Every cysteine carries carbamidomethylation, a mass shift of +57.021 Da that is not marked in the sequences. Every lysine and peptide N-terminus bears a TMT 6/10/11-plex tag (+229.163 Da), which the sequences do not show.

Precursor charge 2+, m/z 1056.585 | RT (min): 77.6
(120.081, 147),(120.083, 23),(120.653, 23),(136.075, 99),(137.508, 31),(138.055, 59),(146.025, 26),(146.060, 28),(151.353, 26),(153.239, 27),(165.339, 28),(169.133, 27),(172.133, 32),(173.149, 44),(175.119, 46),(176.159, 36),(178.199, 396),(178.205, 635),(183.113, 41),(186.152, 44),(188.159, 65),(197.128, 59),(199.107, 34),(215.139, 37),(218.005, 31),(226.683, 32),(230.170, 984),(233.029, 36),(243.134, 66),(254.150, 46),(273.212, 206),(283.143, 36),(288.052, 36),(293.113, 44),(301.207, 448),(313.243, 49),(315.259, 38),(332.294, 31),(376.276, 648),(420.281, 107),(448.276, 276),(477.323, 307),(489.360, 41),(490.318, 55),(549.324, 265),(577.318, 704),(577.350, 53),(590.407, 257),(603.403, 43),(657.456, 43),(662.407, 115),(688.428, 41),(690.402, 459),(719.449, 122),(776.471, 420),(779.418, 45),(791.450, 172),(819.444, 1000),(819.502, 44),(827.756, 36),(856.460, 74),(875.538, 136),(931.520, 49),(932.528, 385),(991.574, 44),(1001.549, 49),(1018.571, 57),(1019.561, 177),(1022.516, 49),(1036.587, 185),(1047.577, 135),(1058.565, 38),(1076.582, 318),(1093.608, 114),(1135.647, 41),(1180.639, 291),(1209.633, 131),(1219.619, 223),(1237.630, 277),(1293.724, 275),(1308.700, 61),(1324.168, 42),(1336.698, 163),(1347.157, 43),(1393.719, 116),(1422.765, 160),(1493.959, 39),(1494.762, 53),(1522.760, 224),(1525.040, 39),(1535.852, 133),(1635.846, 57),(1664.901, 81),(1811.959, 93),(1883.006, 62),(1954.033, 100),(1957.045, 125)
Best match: AFELELSW[Dioxidation]VGELTK (0.90)
Mods: dioxidation on W8 | Share of listed intensity explained: 75% | Bonds covered: 13 of 13 | Source protein: Proteasome subunit alpha type-3 (Psma3, O70435) | Location: 209-222 | Protein's organism: Mus musculus | Measured neutral mass: 2111.155 Da
Assignments:
mz,ion
120.081,F immonium
197.128,internal LT-H2O
215.139,internal LT
230.170,whole tag
243.134,internal EL
273.212,a1
301.207,b1
376.276,y1
420.281,a2
448.276,b2
477.323,y2
549.324,a3
577.318,b3
590.407,y3
662.407,a4
690.402,b4
719.449,y4
776.471,y5
791.450,a5
819.444,b5
875.538,y6
932.528,b6
1001.549,b7-H2O
1019.561,b7
1047.577,parent-H2O^2
1076.582,y7-NH3
1093.608,y7
1180.639,y8
1209.633,a8
1219.619,b8-H2O
1237.630,b8
1293.724,y9
1308.700,a9
1336.698,b9
1393.719,b10
1422.765,y10
1494.762,a11
1522.760,b11
1535.852,y11
1635.846,b12
1664.901,y12
1811.959,y13

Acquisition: Sample: Mus musculus. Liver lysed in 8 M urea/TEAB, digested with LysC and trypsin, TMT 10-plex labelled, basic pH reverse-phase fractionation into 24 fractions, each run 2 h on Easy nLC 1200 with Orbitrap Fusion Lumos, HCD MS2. Sample conditions: run type: fraction series; material: liver; genotype: Hlcs floxed; time: 24 h fasted; tmt mix: eGFP-injected control and iCre-injected Hlcs liver knockout; fraction: 10. For digestion, trypsin was used. MS/MS on Orbitrap Fusion Lumos, fragmentation by HCD.